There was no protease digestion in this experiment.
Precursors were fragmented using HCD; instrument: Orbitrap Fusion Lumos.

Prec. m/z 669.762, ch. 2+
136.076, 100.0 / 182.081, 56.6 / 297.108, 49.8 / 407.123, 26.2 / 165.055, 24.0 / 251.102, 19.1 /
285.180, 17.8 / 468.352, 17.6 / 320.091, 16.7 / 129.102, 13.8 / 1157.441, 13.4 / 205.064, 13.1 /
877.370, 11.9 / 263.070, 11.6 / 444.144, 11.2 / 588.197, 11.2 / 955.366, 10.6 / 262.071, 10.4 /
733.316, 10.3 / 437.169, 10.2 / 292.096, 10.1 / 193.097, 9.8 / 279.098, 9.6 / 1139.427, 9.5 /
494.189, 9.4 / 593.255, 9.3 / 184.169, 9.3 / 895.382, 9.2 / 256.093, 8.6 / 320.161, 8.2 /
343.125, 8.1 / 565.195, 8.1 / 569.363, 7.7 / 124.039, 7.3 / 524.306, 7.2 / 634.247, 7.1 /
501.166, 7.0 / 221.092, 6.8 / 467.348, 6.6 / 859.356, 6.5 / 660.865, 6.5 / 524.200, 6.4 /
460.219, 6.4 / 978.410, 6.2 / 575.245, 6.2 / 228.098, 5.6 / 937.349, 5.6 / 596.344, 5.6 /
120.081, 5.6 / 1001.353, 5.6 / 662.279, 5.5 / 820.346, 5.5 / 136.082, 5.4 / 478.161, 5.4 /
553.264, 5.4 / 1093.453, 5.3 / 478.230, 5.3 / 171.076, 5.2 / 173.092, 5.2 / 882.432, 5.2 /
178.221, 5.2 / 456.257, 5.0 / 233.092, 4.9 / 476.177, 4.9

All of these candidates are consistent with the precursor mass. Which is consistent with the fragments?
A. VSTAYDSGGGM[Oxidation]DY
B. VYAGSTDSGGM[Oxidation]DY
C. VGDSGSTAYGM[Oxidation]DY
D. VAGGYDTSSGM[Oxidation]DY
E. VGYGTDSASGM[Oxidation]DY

The answer is E.

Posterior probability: 0.99
Marked peaks: 129.102 is a2, 136.076 is Y immonium, 182.081 is y1, 193.097 is internal GY-CO, 205.064 is internal GM[Oxidation], 221.092 is internal GY, 263.070 is internal M[Oxidation]D, 279.098 is y2-H2O, 292.096 is internal SGM[Oxidation], 297.108 is y2, 320.091 is internal GM[Oxidation]D, 320.161 is b3, 407.123 is internal SGM[Oxidation]D, 437.169 is y4-CH4SO, 444.144 is y3, 460.219 is b5-H2O, 478.230 is b5, 501.166 is y4, 524.200 is y5-CH4SO, 575.245 is b6-H2O, 588.197 is y5, 593.255 is b6, 662.279 is b7-H2O, 733.316 is b8-H2O, 820.346 is b9-H2O, 877.370 is b10-H2O, 895.382 is b10, 955.366 is y10-CH4SO, 1001.353 is y10-H2O, 1139.427 is b12-H2O, 1157.441 is b12